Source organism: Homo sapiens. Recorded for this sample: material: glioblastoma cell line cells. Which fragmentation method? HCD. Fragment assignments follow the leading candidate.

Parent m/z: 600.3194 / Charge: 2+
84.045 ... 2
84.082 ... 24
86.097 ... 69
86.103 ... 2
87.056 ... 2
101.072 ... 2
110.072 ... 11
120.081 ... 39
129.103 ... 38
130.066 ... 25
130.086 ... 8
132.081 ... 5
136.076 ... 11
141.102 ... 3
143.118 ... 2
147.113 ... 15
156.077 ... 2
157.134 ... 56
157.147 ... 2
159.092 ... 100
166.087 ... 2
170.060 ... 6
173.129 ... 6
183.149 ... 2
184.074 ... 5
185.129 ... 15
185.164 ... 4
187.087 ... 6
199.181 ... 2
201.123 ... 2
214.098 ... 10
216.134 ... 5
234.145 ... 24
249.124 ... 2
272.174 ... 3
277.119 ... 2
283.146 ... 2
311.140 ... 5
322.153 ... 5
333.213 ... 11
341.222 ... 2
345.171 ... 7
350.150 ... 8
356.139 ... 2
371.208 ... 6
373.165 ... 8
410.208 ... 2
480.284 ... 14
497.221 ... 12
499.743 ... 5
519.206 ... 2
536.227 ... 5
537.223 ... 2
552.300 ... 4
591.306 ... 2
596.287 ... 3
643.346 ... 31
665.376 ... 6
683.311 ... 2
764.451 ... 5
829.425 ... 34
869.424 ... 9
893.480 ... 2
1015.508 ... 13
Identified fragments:
84.082 → imm. K-NH3
86.097 → imm. L/I
120.081 → imm. F
129.103 → y1-H2O
130.086 → y1-NH3
136.076 → imm. Y
147.113 → y1
157.134 → a2
159.092 → imm. W
185.129 → b2
216.134 → y2-H2O
234.145 → y2
283.146 → YF-CO internal
311.140 → YF internal
322.153 → WY-CO internal
333.213 → y3
345.171 → WW-CO internal
350.150 → WY internal
371.208 → b3
373.165 → WW internal
410.208 → YFV internal
480.284 → y4
497.221 → WYF internal
499.743 → y7-NH3++
536.227 → WWY internal
591.306 → precursor-H2O++
596.287 → WYFV internal
643.346 → y5
829.425 → y6
1015.508 → y7
Match: ALWWYFVSK
Chance of being right: 0.99
Precursor error: +5.6 ppm | Intensity explained: 80% | Cleavages seen: 7 of 8 | Order not shown by the fragments: A1-L2